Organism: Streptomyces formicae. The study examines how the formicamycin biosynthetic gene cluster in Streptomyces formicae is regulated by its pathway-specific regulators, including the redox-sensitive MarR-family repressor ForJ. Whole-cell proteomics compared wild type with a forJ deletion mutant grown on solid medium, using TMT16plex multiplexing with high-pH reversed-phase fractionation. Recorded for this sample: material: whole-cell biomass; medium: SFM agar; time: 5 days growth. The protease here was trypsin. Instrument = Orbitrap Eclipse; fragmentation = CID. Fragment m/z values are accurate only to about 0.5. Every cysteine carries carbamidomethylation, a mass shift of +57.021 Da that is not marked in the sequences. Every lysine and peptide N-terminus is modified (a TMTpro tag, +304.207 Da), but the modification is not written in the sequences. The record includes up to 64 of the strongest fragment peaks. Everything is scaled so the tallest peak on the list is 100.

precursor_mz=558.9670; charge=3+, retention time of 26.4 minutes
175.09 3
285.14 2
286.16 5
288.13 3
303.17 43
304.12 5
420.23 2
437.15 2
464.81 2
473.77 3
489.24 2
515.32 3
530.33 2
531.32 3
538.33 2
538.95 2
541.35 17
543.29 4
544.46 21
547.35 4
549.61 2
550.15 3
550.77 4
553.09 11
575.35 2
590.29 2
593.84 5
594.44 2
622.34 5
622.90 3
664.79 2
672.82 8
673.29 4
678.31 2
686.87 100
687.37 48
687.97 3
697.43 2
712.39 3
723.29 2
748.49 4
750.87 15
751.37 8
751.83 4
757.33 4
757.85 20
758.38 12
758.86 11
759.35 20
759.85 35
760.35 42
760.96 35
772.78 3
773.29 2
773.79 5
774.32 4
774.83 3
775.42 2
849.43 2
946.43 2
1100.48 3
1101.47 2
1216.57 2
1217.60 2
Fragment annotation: 686.87 [b11^2+] | 303.17 [y2] | 750.87 [b12^2+] | 553.09 [prec-18^3+] | 622.34 [b10^2+] | 593.84 [b9^2+] | 286.16 [y2-17] | 748.49 [y7] | 550.77 [y11^2+] | 547.35 [a2] | 1100.48 [y11] | 175.09 [y1] | 473.77 [y9^2+] | 590.29 [y5] | 1101.47 [y11 isotope]
Candidate: NRPGPTGTTGEQR (firm, 99%)
PTMs: only the fixed ones; Error: +1.3 ppm; Intensity explained: 36%; Bond coverage: 8 of 12; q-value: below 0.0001; Protein's organism: Streptomyces formicae; Observed mass: 1673.879 Da; Residues whose order the peaks leave open: N1-R2, P3-G4, P5-T6, G7-T8